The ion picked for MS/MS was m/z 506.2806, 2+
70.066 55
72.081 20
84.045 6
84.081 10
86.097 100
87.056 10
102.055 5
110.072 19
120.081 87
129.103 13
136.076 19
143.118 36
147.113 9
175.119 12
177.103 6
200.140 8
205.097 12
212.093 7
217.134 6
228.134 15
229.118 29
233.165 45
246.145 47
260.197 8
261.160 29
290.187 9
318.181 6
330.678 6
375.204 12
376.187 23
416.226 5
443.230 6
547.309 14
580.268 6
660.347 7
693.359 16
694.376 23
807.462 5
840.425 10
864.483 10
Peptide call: FGLFSAEIK (secure, 99%)
Modified residues: none; Elemental formula: C49H74N10O13; Calculated monoisotopic mass: 1010.5437 Da; Bonds covered: 6 of 8; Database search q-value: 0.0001; Measured neutral mass: 1010.547 Da; Order taken from the database: S5-E7
Peak identities:
70.066 55 ?
72.081 20 ?
84.045 6 immonium E-H2O
84.081 10 immonium K-NH3
86.097 100 immonium L/I
87.056 10 ?
102.055 5 immonium E
110.072 19 ?
120.081 87 immonium F
129.103 13 y1-H2O+
136.076 19 ?
143.118 36 ?
147.113 9 y1+
175.119 12 ?
177.103 6 a2+
200.140 8 ?
205.097 12 b2+
212.093 7 ?
217.134 6 ?
228.134 15 ?
229.118 29 ?
233.165 45 ?
246.145 47 ?
260.197 8 y2+
261.160 29 ?
290.187 9 a3+
318.181 6 b3+
330.678 6 ?
375.204 12 ?
376.187 23 ?
416.226 5 ?
443.230 6 ?
547.309 14 y5+
580.268 6 ?
660.347 7 ?
693.359 16 ?
694.376 23 y6+
807.462 5 y7+
840.425 10 ?
864.483 10 y8+

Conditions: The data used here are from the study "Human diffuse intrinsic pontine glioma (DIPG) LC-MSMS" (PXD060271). Species of origin: Homo sapiens. The sample: material: cells; extract: anti-Flag immunoprecipitation. The peptides come from proteins digested with trypsin. The peptide ions were fragmented by HCD; the mass spectrometer was Q Exactive HF.